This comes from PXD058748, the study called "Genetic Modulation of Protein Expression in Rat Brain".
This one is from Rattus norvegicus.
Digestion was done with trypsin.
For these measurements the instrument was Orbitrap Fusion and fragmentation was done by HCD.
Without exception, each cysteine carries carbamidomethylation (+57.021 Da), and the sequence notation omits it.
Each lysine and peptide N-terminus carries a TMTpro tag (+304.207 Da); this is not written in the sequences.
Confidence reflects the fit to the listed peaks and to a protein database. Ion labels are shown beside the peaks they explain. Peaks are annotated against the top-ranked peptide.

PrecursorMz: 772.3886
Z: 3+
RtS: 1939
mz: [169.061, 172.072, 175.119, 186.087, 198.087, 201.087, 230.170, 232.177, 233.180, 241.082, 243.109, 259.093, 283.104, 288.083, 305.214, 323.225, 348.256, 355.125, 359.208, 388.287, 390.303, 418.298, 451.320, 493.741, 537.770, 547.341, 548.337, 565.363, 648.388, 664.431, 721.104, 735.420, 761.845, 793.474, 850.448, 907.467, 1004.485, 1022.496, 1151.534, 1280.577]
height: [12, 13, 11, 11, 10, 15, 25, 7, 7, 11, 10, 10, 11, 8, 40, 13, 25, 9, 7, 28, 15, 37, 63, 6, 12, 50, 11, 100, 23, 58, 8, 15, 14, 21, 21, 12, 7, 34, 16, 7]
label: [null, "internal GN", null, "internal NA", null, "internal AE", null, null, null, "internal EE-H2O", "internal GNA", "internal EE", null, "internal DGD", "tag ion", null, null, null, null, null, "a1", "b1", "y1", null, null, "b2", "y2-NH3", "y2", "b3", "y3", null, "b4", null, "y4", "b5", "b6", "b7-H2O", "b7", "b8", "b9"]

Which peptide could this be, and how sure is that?
LETSDGDEEGNAEVNK 99%